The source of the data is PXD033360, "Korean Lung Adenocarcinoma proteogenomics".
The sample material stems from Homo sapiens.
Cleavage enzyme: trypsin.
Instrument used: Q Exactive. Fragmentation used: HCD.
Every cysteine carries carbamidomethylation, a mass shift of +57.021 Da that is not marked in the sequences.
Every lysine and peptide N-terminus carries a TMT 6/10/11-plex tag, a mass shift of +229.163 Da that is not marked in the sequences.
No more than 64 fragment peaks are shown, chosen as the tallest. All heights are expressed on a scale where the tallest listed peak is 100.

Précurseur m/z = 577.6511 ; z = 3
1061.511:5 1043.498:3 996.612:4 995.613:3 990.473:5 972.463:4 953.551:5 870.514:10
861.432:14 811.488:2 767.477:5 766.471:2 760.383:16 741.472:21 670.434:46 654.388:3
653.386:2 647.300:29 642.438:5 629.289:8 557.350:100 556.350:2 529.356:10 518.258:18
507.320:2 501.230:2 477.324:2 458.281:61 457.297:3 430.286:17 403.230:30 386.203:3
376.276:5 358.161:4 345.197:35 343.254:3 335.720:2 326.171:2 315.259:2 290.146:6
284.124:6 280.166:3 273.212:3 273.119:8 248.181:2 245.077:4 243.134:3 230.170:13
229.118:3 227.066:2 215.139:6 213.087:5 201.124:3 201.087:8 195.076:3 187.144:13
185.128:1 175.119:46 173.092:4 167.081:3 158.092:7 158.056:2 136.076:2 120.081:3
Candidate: DIVIAETLEDLDR
Conf.: 99%
Modified residues: only the fixed ones | Calculated monoisotopic mass: 1729.9301 Da | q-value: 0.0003 | Source protein: Reticulocalbin-3 (RCN3, Q96D15) | Neutral mass: 1729.931 Da
Fragment ions: {"158.09": "y1-NH3", "173.09": "internal-AE-CO", "175.12": "y1", "185.13": "internal-IA", "187.14": "internal-TL-CO", "201.09": "internal-AE", "201.12": "internal-DL-CO", "215.14": "internal-TL", "227.07": "internal-ED-H2O", "229.12": "internal-DL", "230.17": "intact tag", "243.13": "internal-LE", "245.08": "internal-ED", "273.12": "y2-NH3", "290.15": "y2", "345.20": "b1", "358.16": "internal-LED", "386.20": "y3-NH3", "403.23": "y3", "430.29": "a2", "458.28": "b2", "501.23": "y4-NH3", "518.26": "y4", "529.36": "a3", "557.35": "b3", "629.29": "y5-H2O", "642.44": "a4", "647.30": "y5", "670.43": "b4", "741.47": "b5", "760.38": "y6", "861.43": "y7", "870.51": "b6", "953.55": "b7-H2O", "972.46": "y8-H2O", "990.47": "y8", "1043.50": "y9-H2O", "1061.51": "y9"}